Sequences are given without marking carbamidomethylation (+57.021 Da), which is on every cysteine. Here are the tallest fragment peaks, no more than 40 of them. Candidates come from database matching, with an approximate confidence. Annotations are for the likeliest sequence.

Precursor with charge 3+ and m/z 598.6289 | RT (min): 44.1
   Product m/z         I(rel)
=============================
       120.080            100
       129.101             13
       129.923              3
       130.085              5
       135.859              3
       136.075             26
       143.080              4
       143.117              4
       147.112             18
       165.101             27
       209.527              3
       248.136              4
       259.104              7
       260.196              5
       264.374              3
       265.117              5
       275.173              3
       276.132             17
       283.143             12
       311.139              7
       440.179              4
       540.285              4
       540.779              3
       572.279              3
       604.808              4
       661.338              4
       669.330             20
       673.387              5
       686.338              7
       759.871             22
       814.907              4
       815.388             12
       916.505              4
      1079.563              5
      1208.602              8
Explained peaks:
147.112 y1
260.196 y2
673.387 y6
916.505 y8
1079.563 y9
540.285 y9²⁺
1208.602 y10
604.808 y10²⁺
686.338 y11²⁺
759.871 y12²⁺
276.132 b2
129.101 y1-H2O
130.085 y1-NH3
814.907 y13-H2O²⁺
259.104 b2-NH3
815.388 b13-H2O²⁺
248.136 a2
283.143 int. FY-CO
311.139 int. FY
440.179 int. FYE
120.080 immonium F
136.075 immonium Y
Best match: FQFYEYDKADNLIK
Est. probability: 0.99
Calculated mass: 1792.8672 Da
Matched intensity: 77%
Backbone bonds with an ion: 8 of 13
Protein match: Tetratricopeptide repeat-containing protein trd-1 (trd-1, P41842)
Location: 165-178
Species: Caenorhabditis elegans
Neutral mass: 1792.865 Da
Stretches of unproven order: F1-Q2, D7-K8, A9-L12

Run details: Sample from Caenorhabditis elegans. Experimental condition: material: embryos; treatment: heat stress (26 °C); extract: GFP-Trap immunoprecipitation. Protease used: trypsin. Mass spectrometer Orbitrap Exploris 480, fragmentation HCD.